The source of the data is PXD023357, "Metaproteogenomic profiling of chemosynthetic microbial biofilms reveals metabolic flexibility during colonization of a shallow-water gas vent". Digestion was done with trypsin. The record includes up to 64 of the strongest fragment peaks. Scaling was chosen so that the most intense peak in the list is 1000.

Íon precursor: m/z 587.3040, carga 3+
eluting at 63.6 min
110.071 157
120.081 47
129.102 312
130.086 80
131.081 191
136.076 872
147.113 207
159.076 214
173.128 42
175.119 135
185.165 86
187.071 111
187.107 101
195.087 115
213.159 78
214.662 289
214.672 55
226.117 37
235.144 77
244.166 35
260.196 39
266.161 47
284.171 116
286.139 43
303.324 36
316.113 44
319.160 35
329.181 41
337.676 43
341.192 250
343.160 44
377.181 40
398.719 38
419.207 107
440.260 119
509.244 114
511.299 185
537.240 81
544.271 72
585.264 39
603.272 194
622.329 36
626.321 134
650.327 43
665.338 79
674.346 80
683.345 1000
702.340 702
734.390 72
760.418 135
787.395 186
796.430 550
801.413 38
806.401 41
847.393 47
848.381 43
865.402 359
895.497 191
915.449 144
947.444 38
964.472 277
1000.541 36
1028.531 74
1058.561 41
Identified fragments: 110.071 is imm(H); 129.102 is y1-18; 130.086 is y1-17; 131.081 is a2; 136.076 is imm(Y); 147.113 is y1; 159.076 is b2; 185.165 is VI-28 internal; 187.071 is DA internal; 195.087 is GH internal; 213.159 is VI internal; 266.161 is y2-18; 284.171 is y2; 286.139 is IGD internal; 341.192 is y3; 343.160 is b7-17^2+; 377.181 is NVY internal; 398.719 is y8^2+; 440.260 is y4; 511.299 is y5; 585.264 is b6-18; 603.272 is b6; 626.321 is y6; 665.338 is y7-18; 674.346 is a7; 683.345 is y7; 702.340 is b7; 796.430 is y8; 801.413 is y15^2+; 847.393 is b8-18; 848.381 is b8-17; 865.402 is b8; 895.497 is y9; 947.444 is b9-17; 964.472 is b9; 1058.561 is y10
Best candidate: SASDKNVYVIGDAVGHK (0.99)
Molecular formula: C76H122N22O26 | Mass error: +0.1 ppm | Explained intensity: 76%